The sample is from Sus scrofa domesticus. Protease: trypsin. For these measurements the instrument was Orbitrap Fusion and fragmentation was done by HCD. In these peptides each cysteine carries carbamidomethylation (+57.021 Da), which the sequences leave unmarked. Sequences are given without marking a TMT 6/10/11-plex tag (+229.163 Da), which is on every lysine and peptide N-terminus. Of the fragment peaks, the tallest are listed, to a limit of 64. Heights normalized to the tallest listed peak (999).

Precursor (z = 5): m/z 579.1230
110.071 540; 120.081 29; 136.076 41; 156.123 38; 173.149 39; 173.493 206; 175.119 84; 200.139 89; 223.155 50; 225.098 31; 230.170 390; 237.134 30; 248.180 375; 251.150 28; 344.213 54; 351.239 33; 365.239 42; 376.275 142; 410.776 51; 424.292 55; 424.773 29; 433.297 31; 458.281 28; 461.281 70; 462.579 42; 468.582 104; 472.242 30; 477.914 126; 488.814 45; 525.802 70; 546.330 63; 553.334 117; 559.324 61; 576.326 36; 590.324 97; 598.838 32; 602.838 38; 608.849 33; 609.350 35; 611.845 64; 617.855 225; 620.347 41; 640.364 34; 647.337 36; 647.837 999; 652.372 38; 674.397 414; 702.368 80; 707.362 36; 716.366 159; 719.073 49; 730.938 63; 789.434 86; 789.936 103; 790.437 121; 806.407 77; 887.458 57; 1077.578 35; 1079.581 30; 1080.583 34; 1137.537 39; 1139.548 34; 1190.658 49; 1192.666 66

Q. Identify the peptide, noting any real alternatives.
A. NYGKEEDHILEEENKK - 99%

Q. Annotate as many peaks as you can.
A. 376.275 y(1), 424.292 y(3)(2+), 488.814 y(4)(2+), 553.334 y(5)(2+), 617.855 y(6)(2+), 674.397 y(7)(2+), 730.938 y(8)(2+), 344.213 b(1), 461.281 b(4)(2+), 525.802 b(5)(2+), 590.324 b(6)(2+), 647.837 b(7)(2+), 716.366 b(8)(2+), 477.914 b(8)(3+), 608.849 y(6)-18(2+), 707.362 b(8)-18(2+), 223.155 int. HI-28, 251.150 int. HI, 110.071 H immonium, 136.076 Y immonium, 230.170 cleaved tag, 609.350 y(6)-18(2+) M+1